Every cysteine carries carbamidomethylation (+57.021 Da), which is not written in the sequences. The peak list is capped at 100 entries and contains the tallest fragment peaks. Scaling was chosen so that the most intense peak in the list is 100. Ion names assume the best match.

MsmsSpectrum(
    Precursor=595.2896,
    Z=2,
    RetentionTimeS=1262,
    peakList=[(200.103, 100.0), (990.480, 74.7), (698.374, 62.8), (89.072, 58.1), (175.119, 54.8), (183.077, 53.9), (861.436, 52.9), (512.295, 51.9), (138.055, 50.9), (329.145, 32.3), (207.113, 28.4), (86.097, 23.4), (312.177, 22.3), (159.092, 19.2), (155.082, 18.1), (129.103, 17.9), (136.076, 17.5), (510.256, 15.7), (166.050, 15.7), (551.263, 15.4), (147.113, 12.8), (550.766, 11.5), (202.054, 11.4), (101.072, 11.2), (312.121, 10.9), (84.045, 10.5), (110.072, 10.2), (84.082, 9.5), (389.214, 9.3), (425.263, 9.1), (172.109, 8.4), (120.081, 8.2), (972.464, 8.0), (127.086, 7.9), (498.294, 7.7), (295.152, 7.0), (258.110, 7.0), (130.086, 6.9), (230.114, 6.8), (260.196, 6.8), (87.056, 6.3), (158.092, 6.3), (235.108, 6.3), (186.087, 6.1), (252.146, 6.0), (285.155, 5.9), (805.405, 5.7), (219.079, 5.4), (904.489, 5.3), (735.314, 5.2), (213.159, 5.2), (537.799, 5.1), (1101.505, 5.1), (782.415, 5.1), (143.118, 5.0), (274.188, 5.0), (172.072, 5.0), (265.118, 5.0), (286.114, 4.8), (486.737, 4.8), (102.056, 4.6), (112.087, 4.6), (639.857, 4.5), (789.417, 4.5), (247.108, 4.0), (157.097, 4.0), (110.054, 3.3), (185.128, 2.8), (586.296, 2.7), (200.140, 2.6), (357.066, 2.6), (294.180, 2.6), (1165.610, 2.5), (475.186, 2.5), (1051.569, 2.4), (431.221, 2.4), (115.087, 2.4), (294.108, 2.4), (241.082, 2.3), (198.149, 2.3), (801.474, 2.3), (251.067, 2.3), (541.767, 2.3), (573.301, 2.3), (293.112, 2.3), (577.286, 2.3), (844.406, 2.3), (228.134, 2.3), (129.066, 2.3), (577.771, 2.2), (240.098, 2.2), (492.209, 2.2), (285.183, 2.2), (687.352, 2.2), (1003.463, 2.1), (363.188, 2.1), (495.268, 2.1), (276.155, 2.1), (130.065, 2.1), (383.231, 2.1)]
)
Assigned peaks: 84.045 = E-H2O immonium; 86.097 = L/I immonium; 101.072 = Q immonium; 102.056 = E immonium; 110.072 = H immonium; 112.087 = R-NH3 immonium; 136.076 = Y immonium; 158.092 = y1-NH3; 159.092 = W immonium; 172.109 = a2; 175.119 = y1; 183.077 = b2-NH3; 200.103 = b2; 230.114 = int(QE-CO); 240.098 = int(QE-H2O); 258.110 = int(QE); 265.118 = int(EY-CO); 293.112 = int(EY); 295.152 = y2-NH3; 312.121 = b3-NH3; 312.177 = y2; 329.145 = b3; 425.263 = y3; 431.221 = y6++; 475.186 = b4-NH3; 486.737 = y7-H2O++; 492.209 = b4; 495.268 = y4-NH3; 512.295 = y4; 550.766 = y8-H2O++; 551.263 = y8-NH3++; 698.374 = y5; 844.406 = y6-NH3; 861.436 = y6; 972.464 = y7-H2O; 990.480 = y7; 1101.505 = y8-NH3
Candidate peptides: {"AQEYWSIHR": "99%"}
Modifications: none | Molecular formula: C54H76N16O15 | Calculated monoisotopic mass: 1188.5676 Da | Cleavages seen: 7 of 8 | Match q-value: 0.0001 | Protein match: ATP synthase subunit beta (atpD, Q1CX36) | Residues: 114-122 | Taxon: Myxococcus xanthus | Residues the ladder does not order: A1-Q2

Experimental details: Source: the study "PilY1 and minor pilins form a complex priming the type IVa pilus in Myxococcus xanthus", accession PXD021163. Taxon: Myxococcus xanthus DK 1622. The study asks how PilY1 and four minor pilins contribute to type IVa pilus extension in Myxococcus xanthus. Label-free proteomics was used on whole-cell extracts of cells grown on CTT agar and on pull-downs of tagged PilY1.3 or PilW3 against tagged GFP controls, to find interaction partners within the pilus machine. Sample conditions: strain: DK1622 derivative. Proteins were proteolysed with trypsin. MS/MS acquired on Q Exactive.